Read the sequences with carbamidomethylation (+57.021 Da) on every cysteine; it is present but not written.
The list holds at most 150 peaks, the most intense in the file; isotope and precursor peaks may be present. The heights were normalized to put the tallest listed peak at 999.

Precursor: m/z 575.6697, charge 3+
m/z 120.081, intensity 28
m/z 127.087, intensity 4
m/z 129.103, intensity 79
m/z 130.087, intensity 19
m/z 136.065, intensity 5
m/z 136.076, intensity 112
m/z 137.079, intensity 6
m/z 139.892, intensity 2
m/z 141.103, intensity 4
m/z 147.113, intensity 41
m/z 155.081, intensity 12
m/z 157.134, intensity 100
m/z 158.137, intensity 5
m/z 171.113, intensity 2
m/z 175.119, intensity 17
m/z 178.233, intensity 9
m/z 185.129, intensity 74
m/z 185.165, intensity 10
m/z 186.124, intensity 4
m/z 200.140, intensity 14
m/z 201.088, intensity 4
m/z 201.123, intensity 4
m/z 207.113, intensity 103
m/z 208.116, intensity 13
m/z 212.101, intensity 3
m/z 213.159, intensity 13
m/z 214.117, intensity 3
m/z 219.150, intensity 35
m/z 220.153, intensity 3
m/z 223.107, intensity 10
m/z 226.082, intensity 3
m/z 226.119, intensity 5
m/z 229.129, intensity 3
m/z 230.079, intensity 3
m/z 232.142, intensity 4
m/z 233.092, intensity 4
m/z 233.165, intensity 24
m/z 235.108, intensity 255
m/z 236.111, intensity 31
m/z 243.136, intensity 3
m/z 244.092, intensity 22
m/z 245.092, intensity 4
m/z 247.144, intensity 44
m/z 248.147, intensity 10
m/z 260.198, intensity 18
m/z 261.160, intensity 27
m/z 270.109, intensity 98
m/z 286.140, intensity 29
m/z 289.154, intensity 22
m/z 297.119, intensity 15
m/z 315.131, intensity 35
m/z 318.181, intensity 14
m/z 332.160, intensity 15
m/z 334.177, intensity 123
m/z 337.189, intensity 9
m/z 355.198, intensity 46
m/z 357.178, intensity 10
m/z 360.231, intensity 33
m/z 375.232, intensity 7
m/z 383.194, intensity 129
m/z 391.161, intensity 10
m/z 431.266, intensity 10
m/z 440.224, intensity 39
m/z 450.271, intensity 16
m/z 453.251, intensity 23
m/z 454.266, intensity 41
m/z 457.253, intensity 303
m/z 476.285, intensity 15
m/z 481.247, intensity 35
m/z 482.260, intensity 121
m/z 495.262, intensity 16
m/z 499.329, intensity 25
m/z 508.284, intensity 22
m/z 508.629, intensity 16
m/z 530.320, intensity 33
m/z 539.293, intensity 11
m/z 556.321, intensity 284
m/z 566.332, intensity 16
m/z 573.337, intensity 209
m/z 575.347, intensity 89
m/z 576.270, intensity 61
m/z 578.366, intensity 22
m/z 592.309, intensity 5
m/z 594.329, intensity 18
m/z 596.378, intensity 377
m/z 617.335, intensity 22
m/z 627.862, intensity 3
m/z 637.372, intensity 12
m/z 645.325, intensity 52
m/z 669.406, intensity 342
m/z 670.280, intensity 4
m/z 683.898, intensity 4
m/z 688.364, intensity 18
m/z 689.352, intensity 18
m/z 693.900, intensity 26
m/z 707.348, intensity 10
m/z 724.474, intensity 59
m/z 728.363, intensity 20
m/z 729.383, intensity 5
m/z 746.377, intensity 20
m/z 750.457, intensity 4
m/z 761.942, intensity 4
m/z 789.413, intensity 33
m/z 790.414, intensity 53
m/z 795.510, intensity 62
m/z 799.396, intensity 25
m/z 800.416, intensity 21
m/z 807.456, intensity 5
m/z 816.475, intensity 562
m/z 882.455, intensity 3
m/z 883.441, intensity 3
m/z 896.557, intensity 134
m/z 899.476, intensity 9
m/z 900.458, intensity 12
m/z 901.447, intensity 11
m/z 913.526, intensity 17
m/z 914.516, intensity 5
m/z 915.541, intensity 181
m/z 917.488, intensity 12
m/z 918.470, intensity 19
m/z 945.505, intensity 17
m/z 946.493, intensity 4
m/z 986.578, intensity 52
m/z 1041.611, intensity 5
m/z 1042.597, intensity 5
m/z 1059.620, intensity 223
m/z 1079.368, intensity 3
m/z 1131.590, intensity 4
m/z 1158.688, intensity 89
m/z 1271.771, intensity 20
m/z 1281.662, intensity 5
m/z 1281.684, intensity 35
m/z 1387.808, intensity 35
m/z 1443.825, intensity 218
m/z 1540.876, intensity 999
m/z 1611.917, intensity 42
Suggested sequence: IAPGDLVYTAKPPAALK (prob. 99%)
Mods: none; Theoretical neutral mass: 1723.9873 Da; Precursor mass error: +0.0 ppm; Cleavages seen: 14 of 16; Residues the ladder does not order: P13-A15
Peak labels:
m/z 147.11: y1
m/z 260.20: y2
m/z 499.33: y5
m/z 596.38: y6
m/z 724.47: y7
m/z 795.51: y8
m/z 896.56: y9
m/z 1059.62: y10
m/z 1158.69: y11
m/z 1271.77: y12
m/z 693.90: y13++
m/z 1443.83: y14
m/z 1540.88: y15
m/z 1611.92: y16
m/z 185.13: b2
m/z 129.10: y1-H2O
m/z 130.09: y1-NH3
m/z 1041.61: y10-H2O
m/z 1042.60: y10-NH3
m/z 761.94: y15-H2O++
m/z 157.13: a2
m/z 127.09: int PG-CO
m/z 155.08: int PG
m/z 185.17: int LV-CO
m/z 200.14: int AK
m/z 213.16: int LV
m/z 226.12: int APG
m/z 270.11: int PGD
m/z 286.14: int GDL
m/z 337.19: int PPAA
m/z 383.19: int PGDL
m/z 450.27: int PPAAL
m/z 482.26: int PGDLV
m/z 645.33: int PGDLVY
m/z 136.08: imm(Y)
m/z 137.08: imm(Y) iso1
m/z 158.14: a2 iso1

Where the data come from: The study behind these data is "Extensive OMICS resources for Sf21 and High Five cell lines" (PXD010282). Species in the dataset: Spodoptera frugiperda and Trichoplusia ni. The sample: strain: High Five; material: cells; extract: tryptic peptides, high pH reversed-phase prefractionated; method: MaxQuant Andromeda peak list, HCD FTMS. For digestion, trypsin was used. Multiply charged fragments may be listed at their singly charged m/z, since the data were charge-deconvoluted.